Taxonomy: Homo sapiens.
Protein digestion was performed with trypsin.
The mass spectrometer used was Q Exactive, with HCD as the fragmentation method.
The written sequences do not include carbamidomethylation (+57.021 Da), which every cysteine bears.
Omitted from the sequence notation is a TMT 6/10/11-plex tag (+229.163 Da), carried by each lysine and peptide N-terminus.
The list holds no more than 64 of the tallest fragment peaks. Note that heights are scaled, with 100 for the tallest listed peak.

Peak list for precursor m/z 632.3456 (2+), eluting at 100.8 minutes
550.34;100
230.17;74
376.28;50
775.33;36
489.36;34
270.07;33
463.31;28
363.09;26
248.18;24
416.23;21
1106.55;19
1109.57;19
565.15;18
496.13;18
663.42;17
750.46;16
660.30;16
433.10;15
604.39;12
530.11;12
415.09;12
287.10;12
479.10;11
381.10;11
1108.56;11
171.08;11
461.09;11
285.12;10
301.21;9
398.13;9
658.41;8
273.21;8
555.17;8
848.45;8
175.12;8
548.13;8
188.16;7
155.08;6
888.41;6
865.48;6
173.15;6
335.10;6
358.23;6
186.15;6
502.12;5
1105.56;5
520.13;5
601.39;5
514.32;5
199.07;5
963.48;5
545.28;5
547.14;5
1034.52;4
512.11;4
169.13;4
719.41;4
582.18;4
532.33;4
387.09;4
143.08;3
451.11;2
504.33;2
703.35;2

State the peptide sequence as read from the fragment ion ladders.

A neutral mass of 1262.677 Da follows from the precursor at m/z 632.3456 with charge 2+.

y series, C-terminal end first, starting from the mass of water plus a proton (19.018):
y1 376.28: +357.26 = K(+229.16)
y2 489.36: +113.08 = L/I
y3 604.39: +115.03 = D
y4 719.41: +115.02 = D
y5 848.45: +129.04 = E
y6 963.48: +115.03 = D
Whole peptide (MH+) minus the last y ion: 300.20 = A with the terminal +229.16

b ions in order from the N-terminus, measured from a proton (1.007):
b1 301.21: +300.20 = A with the terminal +229.16
b2 416.23: +115.02 = D
b3 545.28: +129.05 = E
b4 660.30: +115.02 = D
b5 775.33: +115.03 = D
b6 888.41: +113.08 = L/I
Remaining mass between the last b ion and MH+ - H2O: 357.26 = K(+229.16)

The spectrum is assigned to ADEDDIK, calculated mass 1262.676 Da. The mass differences alone cannot distinguish L from I.

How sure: very strong
What each peak is: 230.17 cleaved tag; 273.21 a1; 301.21 b1; 376.28 y1; 416.23 b2; 489.36 y2; 545.28 b3; 604.39 y3; 660.30 b4; 719.41 y4; 775.33 b5; 848.45 y5; 888.41 b6; 963.48 y6